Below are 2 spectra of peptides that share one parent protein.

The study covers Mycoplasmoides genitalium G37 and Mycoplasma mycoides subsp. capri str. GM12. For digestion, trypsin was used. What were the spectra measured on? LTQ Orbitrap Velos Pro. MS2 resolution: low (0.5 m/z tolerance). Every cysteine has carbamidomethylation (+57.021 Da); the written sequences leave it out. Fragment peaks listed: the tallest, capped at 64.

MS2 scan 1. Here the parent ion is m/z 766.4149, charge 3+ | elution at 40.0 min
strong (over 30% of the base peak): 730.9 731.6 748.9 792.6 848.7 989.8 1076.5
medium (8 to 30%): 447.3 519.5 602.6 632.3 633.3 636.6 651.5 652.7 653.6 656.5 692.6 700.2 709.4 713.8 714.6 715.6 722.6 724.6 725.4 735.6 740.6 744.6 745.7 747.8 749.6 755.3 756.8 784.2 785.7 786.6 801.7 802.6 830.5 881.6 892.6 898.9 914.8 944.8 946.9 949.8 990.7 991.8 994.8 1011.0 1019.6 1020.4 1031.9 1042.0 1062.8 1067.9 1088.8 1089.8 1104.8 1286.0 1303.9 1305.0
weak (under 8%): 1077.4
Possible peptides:
- RAEMIISPQNDQQAITQLIK - almost certain, 99%
Labelled peaks: y5+ 602.6, y11++ 636.6, b12++ 692.6, b6+ 714.6, y13++ 748.9, b13++ 756.8, y7+ 786.6, y14++ 792.6, b7+ 801.7, b7+ M+1 802.6, b15++ 848.7, b8-NH3+ 881.6, y8+ 914.8, b18++ 1019.6, b19++ 1076.5

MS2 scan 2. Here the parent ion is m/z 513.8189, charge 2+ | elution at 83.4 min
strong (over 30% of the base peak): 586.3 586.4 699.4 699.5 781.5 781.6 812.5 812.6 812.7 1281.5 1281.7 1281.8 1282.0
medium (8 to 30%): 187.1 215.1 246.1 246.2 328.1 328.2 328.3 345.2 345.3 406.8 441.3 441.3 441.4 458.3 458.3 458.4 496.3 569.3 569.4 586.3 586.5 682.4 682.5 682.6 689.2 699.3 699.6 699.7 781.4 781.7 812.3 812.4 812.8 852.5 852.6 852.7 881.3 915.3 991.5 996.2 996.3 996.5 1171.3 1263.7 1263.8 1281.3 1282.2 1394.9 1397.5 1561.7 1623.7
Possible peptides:
- DVLLQLVAR - almost certain, 99%
Labelled peaks: a2+ 187.1, b2+ 215.1, y2+ 246.1, b3+ 328.2, y3+ 345.3, y7++ 406.8, b4+ 441.3, y4+ 458.3, b5+ 569.3, y5+ 586.4, b6+ 682.5, y6+ 699.5, b7+ 781.5, y7+ 812.5, b8+ 852.6

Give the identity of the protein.
Protein translocase subunit SecA (secA, Q6MUE3, Mycoplasma mycoides).

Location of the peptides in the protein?
RAEMIISPQNDQQAITQLIK (846-865), DVLLQLVAR (906-914).

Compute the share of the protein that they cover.
Coverage: 29 of 944 residues, 3%.